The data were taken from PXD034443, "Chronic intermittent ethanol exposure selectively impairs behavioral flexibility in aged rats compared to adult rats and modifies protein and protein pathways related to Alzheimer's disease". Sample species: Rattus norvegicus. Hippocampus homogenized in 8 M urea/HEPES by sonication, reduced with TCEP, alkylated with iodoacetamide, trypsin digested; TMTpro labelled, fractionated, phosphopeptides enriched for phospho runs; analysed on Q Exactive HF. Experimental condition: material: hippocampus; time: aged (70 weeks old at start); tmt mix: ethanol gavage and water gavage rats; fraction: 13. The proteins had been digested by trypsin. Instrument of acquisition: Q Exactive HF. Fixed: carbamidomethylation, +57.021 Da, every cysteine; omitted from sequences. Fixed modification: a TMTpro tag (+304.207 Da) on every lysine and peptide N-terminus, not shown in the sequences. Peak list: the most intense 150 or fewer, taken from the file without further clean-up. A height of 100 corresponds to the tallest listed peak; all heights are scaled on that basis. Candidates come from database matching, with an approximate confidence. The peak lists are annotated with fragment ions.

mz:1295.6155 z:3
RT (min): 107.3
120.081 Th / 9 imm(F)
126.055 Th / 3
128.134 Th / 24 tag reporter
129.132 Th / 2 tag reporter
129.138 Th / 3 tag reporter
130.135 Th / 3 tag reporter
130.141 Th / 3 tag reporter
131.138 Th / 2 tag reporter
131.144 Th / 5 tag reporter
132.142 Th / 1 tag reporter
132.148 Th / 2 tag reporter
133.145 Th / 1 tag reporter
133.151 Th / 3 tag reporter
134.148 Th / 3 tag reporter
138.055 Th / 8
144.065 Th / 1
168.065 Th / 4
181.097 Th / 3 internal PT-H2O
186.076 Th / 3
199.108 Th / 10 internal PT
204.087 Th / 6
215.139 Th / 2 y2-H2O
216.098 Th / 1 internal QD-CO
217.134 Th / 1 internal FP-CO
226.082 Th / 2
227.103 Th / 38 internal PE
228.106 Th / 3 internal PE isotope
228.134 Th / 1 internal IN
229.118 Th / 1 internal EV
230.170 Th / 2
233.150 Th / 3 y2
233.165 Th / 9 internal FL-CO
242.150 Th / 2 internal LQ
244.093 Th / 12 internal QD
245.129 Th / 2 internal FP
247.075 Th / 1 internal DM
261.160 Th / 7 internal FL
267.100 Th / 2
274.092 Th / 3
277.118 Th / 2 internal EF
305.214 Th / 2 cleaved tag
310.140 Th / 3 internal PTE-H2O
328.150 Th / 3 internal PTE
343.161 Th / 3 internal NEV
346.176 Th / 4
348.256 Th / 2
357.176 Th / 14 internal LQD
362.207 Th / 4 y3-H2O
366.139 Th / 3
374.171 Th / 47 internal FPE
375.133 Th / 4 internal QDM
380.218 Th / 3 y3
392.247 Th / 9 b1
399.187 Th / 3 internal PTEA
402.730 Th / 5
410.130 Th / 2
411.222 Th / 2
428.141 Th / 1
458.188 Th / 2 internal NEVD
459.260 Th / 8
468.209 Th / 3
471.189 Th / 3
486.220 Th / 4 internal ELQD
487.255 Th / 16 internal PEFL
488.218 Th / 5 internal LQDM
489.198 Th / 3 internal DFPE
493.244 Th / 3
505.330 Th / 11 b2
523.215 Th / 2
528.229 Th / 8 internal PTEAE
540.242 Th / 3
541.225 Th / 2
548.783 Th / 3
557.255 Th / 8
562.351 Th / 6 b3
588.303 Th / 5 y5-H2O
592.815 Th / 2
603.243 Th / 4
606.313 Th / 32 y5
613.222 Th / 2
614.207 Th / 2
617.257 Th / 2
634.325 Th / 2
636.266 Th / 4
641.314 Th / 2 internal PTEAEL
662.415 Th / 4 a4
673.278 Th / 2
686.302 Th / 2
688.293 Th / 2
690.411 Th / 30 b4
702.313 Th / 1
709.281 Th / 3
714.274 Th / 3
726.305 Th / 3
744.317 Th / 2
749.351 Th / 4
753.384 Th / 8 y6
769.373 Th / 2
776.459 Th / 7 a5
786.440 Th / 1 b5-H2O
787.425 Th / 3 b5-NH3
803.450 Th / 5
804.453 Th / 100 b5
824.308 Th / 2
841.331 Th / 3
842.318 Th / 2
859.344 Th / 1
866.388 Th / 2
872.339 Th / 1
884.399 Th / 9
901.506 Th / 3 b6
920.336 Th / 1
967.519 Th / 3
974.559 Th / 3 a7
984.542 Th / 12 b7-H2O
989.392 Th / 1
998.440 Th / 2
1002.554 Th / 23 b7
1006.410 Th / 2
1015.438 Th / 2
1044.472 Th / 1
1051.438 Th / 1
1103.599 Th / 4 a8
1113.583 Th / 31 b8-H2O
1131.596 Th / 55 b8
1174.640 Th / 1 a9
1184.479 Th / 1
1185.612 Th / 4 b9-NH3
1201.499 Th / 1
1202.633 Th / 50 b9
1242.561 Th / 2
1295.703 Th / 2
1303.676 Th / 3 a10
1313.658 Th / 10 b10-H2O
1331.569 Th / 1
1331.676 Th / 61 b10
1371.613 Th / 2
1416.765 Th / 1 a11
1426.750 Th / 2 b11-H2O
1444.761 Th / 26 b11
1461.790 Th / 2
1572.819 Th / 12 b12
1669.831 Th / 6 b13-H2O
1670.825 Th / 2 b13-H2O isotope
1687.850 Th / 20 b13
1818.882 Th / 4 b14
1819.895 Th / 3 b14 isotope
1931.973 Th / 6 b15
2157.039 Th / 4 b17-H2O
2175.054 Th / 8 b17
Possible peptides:
  SLGQNPTEAELQDMINEVDADGNGTIDFPEFLT [99%]
Modifications: only the fixed ones
Elemental formula: C161[13C]7H259N39[15N]2O62S
Theoretical neutral mass: 3883.8270 Da
Error: -0.6 ppm
Intensity explained: 83%
Specificity: one end was not made by the enzyme
Residues whose order the peaks leave open: N16-E17, V18-D27, P29-E30, L32-T33